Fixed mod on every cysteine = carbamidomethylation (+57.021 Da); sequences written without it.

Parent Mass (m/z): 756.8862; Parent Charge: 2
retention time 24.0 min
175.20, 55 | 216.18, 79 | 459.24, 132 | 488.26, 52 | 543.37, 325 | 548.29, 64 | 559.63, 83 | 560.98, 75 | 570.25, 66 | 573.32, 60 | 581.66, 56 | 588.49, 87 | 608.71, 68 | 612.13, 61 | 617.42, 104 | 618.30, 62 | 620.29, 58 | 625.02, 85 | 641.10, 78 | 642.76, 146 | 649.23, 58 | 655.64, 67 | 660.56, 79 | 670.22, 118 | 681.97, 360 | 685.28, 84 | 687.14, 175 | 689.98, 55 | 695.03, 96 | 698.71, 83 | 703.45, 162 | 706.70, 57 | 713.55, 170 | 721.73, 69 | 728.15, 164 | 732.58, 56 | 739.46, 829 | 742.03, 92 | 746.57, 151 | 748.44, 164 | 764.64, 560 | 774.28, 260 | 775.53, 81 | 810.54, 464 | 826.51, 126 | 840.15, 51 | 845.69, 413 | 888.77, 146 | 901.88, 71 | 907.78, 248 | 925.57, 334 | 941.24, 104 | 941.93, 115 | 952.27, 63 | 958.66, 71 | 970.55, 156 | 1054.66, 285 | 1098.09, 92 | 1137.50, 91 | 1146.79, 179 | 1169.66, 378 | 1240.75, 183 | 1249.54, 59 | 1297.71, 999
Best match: SKGADEDAPVPVTAR (0.99)
Calculated mass: 1511.7580 Da | Precursor error: -0.1 ppm | Intensity explained: 49% | Backbone bonds with an ion: 10 of 14
Fragment assignments:
m/z 175.20: y_1+
m/z 543.37: y_5+
m/z 739.46: y_7+
m/z 810.54: y_8+
m/z 925.57: y_9+
m/z 1054.66: y_10+
m/z 1169.66: y_11+
m/z 1240.75: y_12+
m/z 1297.71: y_13+
m/z 713.55: y_14++
m/z 216.18: b_2+
m/z 459.24: b_5+
m/z 588.49: b_6+
m/z 703.45: b_7+
m/z 774.28: b_8+
m/z 970.55: b_10+
m/z 570.25: b_6-H2O+
m/z 685.28: b_7-H2O+
m/z 1249.54: b_13-H2O+

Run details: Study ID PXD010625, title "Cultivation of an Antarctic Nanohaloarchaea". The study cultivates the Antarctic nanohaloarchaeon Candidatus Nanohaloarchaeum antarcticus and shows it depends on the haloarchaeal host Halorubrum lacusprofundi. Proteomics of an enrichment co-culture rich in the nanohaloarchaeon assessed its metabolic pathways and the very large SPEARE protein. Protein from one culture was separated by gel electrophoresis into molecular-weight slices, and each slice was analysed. Experimental condition: run type: fraction series; organism: Candidatus Nanohaloarchaeum antarcticus with Halorubrum lacusprofundi (enrichment co-culture); material: cells (whole cell protein extract); extract: SDS-PAGE gel slice, in-gel trypsin digest; fraction: gel slice 175-315 kDa. Proteolysis: trypsin. Instrument = Orbitrap Fusion Lumos. Expect fragment mass errors of up to 0.5 m/z.